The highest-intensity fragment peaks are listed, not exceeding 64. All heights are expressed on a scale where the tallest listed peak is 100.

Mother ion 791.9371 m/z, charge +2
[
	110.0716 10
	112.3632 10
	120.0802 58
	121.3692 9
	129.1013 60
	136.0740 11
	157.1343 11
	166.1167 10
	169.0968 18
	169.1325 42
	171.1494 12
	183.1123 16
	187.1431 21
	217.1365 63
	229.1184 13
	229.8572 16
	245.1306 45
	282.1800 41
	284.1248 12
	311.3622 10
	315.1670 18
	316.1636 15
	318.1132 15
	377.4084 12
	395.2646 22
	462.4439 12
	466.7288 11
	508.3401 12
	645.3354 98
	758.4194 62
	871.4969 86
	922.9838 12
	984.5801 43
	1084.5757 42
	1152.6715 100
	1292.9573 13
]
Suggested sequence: LMADPAILLPEFPR
Est. probability: 99%
Mods: none
Calculated monoisotopic mass: 1581.8589 Da
Share of listed intensity explained: 62%
Backbone bonds with an ion: 7 of 13
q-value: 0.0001
Source protein: RING-type E3 ubiquitin transferase (TGGT1_280490, S7UUM0)
Position in protein: 230-243
Taxon: Toxoplasma gondii
Measured neutral mass: 1581.860 Da
Stretches of unproven order: L1-M2, P5-A6, P10-R14
What each peak is: {"120.0802": "immonium F", "169.0968": "internal-PA", "217.1365": "a2", "245.1306": "b2", "282.1800": "internal-PAI", "284.1248": "internal-ADP", "316.1636": "b3", "395.2646": "internal-PAIL", "645.3354": "y5", "758.4194": "y6", "871.4969": "y7", "984.5801": "y8", "1152.6715": "y10"}

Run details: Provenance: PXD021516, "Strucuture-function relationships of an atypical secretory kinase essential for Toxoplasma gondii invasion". Taxon: Toxoplasma gondii GT1. The peptides come from proteins digested with trypsin. Instrument: Q Exactive Plus.